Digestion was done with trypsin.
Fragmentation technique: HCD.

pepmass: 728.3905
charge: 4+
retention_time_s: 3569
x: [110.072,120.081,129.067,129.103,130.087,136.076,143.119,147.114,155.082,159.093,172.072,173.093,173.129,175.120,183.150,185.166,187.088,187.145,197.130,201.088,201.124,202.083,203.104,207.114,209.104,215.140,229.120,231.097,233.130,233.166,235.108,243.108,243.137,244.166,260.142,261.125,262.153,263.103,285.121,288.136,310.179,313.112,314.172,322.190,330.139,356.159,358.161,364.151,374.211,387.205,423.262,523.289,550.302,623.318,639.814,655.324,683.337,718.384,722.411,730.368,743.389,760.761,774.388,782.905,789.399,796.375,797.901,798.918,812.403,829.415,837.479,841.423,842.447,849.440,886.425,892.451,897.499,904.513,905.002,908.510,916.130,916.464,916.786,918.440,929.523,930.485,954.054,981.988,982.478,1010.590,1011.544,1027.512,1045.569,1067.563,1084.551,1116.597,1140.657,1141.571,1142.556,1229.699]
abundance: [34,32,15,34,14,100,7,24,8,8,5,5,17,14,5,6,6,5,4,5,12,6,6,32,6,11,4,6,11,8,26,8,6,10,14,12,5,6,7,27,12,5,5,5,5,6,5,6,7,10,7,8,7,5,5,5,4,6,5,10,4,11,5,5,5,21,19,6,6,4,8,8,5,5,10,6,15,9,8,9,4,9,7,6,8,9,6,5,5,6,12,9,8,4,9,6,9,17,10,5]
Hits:
* AGNSATEPYIVTHNLLLAHATVVDIYK [99%]
Mods: none; Molecular formula: C132H208N34O40; Calculated mass: 2909.5287 Da; Share of listed intensity explained: 37%; Bond coverage: 15 of 26; Neutral mass: 2909.533 Da; Residues the ladder does not order: A1-G2, A5-E7, P8-Y9, T12-L16, T21-D24
Labelled peaks: 147.114 [y(1)]; 310.179 [y(2)]; 423.262 [y(3)]; 837.479 [y(7)]; 908.510 [y(8)]; 1045.569 [y(9)]; 523.289 [y(9)^2]; 1116.597 [y(10)]; 1229.699 [y(11)]; 904.513 [y(16)^2]; 954.054 [y(17)^2]; 1010.590 [y(18)^2]; 1140.657 [y(20)^2]; 760.761 [y(20)^3]; 129.067 [b(2)]; 243.108 [b(3)]; 330.139 [b(4)]; 841.423 [b(16)^2]; 129.103 [y(1)-18]; 130.087 [y(1)-17]; 550.302 [y(10)-17^2]; 313.112 [b(4)-17]; 314.172 [int(VVD)]; 322.190 [int(LAH)]; 374.211 [int(PYI)]; 110.072 [Imm-H]; 136.076 [Imm-Y]